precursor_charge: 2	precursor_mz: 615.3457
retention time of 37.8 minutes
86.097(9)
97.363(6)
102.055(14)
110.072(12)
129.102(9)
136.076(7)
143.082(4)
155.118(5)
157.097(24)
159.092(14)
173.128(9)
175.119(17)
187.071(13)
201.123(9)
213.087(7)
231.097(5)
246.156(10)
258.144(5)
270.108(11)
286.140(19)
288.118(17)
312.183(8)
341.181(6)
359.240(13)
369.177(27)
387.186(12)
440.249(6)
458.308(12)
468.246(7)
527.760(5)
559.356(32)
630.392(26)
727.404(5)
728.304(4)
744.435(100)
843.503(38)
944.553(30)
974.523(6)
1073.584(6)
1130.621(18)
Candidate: VGETVNATVLAR
Probability: 99%
Modified residues: none
Theoretical neutral mass: 1228.6776 Da
Intensity explained: 86%
Bonds covered: 11 of 11
Protein's organism: Paracoccus denitrificans
Observed mass: 1228.677 Da
Peak annotations: {"86.097": "imm L/I", "102.055": "imm E", "129.102": "a2", "157.097": "b2", "173.128": "internal TV-CO", "175.119": "y1", "187.071": "internal GE", "201.123": "internal TV", "213.087": "internal ET-H2O", "231.097": "internal ET", "246.156": "y2", "258.144": "a3", "270.108": "internal GET-H2O", "286.140": "b3", "288.118": "internal GET", "359.240": "y3", "369.177": "b4-H2O", "387.186": "b4", "458.308": "y4", "468.246": "b5-H2O", "559.356": "y5", "630.392": "y6", "727.404": "y7-NH3", "744.435": "y7", "843.503": "y8", "944.553": "y9", "1073.584": "y10", "1130.621": "y11"}

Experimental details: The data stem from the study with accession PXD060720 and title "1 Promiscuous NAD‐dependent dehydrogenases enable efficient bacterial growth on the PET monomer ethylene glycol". Taxon: Paracoccus denitrificans SD1. Sample details: material: cells. Cleaved with trypsin. MS2 spectra: HCD, acquired on Orbitrap Exploris 480.